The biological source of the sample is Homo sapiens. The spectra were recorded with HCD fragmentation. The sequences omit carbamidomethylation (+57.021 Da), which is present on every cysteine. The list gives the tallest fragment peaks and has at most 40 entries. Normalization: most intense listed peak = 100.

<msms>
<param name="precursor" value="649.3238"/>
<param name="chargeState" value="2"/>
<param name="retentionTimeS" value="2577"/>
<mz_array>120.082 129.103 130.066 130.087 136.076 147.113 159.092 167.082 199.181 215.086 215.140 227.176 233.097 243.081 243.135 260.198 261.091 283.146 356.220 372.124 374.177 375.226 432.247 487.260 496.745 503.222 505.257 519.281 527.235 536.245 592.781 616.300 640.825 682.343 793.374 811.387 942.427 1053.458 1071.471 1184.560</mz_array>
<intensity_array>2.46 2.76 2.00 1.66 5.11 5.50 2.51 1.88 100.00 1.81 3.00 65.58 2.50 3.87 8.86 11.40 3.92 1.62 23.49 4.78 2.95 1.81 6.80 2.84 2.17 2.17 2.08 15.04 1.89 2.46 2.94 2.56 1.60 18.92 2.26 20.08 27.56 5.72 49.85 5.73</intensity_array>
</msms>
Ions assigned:
y1: 147.113
y2: 260.198
y3: 375.226
y4: 432.247
y5: 519.281
y6: 682.343
y7: 811.387
y8: 942.427
y9: 1071.471
y10: 1184.560
y10(2+): 592.781
b2: 227.176
b3: 356.220
b4: 487.260
b5: 616.300
y1-H2O: 129.103
y1-NH3: 130.087
y7-H2O: 793.374
y9-H2O: 1053.458
y9-H2O(2+): 527.235
a2: 199.181
LE-CO internal: 215.140
EM-CO internal: 233.097
EM-H2O internal: 243.081
LE internal: 243.135
EM internal: 261.091
LEM internal: 374.177
LEME internal: 503.222
imm(Y): 136.076
Suggested sequence: LLEMEYSGDLK
Confidence: secure
Modified residues: none; Formula: C57H92N12O20S; Intensity explained: 94%; Backbone bonds with an ion: 10 of 10; Observed mass: 1296.633 Da